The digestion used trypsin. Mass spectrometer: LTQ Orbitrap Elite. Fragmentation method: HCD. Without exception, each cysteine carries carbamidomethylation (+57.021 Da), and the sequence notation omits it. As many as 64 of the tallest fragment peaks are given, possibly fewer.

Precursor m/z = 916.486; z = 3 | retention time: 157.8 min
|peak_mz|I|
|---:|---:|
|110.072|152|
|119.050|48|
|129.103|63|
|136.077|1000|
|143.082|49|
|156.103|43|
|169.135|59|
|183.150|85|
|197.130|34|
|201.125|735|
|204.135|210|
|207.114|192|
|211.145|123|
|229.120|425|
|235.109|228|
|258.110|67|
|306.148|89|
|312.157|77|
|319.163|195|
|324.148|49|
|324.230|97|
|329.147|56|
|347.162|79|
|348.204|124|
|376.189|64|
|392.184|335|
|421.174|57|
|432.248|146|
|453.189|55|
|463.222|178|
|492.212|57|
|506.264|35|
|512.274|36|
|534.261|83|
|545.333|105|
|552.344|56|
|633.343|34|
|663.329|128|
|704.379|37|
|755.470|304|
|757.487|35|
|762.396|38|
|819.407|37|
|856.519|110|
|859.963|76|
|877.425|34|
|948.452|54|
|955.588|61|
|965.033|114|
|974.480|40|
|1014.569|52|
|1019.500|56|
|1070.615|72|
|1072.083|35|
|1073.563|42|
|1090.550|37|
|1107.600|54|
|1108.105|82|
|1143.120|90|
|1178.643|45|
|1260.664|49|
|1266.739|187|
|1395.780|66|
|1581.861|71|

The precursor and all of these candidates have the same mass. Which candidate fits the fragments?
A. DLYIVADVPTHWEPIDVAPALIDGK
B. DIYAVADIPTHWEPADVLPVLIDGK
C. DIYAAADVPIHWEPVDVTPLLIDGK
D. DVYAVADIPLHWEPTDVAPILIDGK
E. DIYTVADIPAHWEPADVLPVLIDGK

Option C, DIYAAADVPIHWEPVDVTPLLIDGK. Per candidate, the matched b and y ions number 8 for A, 9 for B, 22 for C, 5 for D and 8 for E.

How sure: 99%
Peak annotations: 136.077: imm Y, 201.125: a2, 229.120: b2, 392.184: b3, 755.470: y7, 235.109: int. YA, 204.135: y2, 319.163: y3, 207.114: int. YA-CO, 1266.739: y12, 463.222: b4, 110.072: imm H, 432.248: y4, 663.329: int. PIHWE, 348.204: int. PIH, 211.145: int. PI, 965.033: y17^2, 856.519: y8, 545.333: y5, 324.230: int. PLL, 1143.120: y21^2, 306.148: int. YAA, 183.150: int. PI-CO, 534.261: b5, 1108.105: y20^2 isotope, 312.157: int. DVP, 859.963: y15^2, 1070.615: y10, 1581.861: y14, 258.110: int. AAD, 1395.780: y13, 129.103: y1-H2O, 955.588: y9, 169.135: int. VP-CO, 552.344: int. PLLID, 329.147: int. AAAD, 453.189: int. HWE, 1107.600: y20^2, 1014.569: y18^2, 324.148: int. HW, 143.082: int. AA, 1178.643: y22^2, 512.274: int. PVDVT, 506.264: a5, 1072.083: y19^2, 197.130: int. VP